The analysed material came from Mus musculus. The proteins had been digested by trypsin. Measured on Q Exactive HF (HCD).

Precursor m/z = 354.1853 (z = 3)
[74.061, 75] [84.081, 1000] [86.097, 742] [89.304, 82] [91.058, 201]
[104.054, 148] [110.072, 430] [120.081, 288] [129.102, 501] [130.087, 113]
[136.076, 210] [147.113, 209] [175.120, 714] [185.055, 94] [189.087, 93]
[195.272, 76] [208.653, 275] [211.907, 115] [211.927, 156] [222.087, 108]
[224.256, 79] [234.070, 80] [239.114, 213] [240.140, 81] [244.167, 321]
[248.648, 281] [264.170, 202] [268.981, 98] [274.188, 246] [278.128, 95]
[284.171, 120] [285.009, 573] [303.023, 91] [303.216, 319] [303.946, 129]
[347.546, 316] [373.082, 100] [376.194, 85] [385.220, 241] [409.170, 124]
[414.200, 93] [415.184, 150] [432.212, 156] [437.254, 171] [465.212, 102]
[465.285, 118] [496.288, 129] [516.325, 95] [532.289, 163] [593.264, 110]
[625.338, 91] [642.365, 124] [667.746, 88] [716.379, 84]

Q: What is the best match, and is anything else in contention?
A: KSESPFTHK
Conf.: 0.99

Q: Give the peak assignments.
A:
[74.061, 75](y1²⁺) [84.081, 1000](immonium K-NH3) [86.097, 742](unassigned) [89.304, 82](unassigned) [91.058, 201](unassigned)
[104.054, 148](unassigned) [110.072, 430](immonium H) [120.081, 288](immonium F) [129.102, 501](y1-H2O) [130.087, 113](y1-NH3)
[136.076, 210](unassigned) [147.113, 209](y1) [175.120, 714](unassigned) [185.055, 94](unassigned) [189.087, 93](unassigned)
[195.272, 76](unassigned) [208.653, 275](unassigned) [211.907, 115](unassigned) [211.927, 156](unassigned) [222.087, 108](unassigned)
[224.256, 79](unassigned) [234.070, 80](unassigned) [239.114, 213](unassigned) [240.140, 81](unassigned) [244.167, 321](unassigned)
[248.648, 281](unassigned) [264.170, 202](unassigned) [268.981, 98](unassigned) [274.188, 246](unassigned) [278.128, 95](unassigned)
[284.171, 120](y2) [285.009, 573](unassigned) [303.023, 91](unassigned) [303.216, 319](unassigned) [303.946, 129](unassigned)
[347.546, 316](unassigned) [373.082, 100](unassigned) [376.194, 85](unassigned) [385.220, 241](y3) [409.170, 124](unassigned)
[414.200, 93](b4-H2O) [415.184, 150](b4-NH3) [432.212, 156](b4) [437.254, 171](unassigned) [465.212, 102](unassigned)
[465.285, 118](unassigned) [496.288, 129](unassigned) [516.325, 95](unassigned) [532.289, 163](y4) [593.264, 110](unassigned)
[625.338, 91](unassigned) [642.365, 124](unassigned) [667.746, 88](unassigned) [716.379, 84](y6)

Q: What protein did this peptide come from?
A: Nexilin (Nexn, Q7TPW1), residues 433 to 441.

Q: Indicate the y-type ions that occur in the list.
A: y1, y2, y3, y4 and y6.

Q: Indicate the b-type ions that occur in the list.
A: b4.